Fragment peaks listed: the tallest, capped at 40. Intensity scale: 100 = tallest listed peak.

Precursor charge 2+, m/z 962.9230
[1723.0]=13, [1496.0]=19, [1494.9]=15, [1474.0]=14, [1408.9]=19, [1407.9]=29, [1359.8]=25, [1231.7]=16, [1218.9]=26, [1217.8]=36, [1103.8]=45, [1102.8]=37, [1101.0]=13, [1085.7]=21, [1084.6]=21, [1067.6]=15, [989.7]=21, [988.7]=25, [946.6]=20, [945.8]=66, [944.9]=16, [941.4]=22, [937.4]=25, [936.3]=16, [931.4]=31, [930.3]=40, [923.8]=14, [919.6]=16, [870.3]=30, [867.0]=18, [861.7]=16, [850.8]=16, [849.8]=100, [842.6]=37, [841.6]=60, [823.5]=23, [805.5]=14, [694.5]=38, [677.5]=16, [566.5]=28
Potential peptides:
- SVDESW[Trp->Kynurenin]DNFFQNFTGK, 90%
Formula: C86H117N21O30 | Cleavages seen: 9 of 15 | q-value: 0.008 | Order taken from the database: S1-V2, D3-E4, N12-K16
Fragment annotation: y5+ 566.5, y6-NH3+ 677.5, y6+ 694.5, b7-H2O+ 805.5, b7+ 823.5, y7+ 841.6, y7+ 13C 842.6, y14++ 870.3, b8-H2O+ or y15++ 919.6, y8+ 988.7, b9-NH3+ 1067.6, b9+ 1084.6, y9+ 1102.8, y10+ 1217.8, y10+ 13C 1218.9, b10+ 1231.7, b11+ 1359.8, y11+ 1407.9, y11+ 13C 1408.9, y12+ 1494.9

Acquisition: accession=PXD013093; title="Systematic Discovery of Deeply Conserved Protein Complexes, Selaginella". The biological source of the sample is Selaginella moellendorffii. Sample conditions: run type: fraction series; material: green tissue; extract: native protein extract, size exclusion chromatography; fraction: SEC fraction 05. Cleavage enzyme: trypsin. Analysis was carried out on Orbitrap Fusion Lumos. MS2 resolution: low (0.5 m/z tolerance).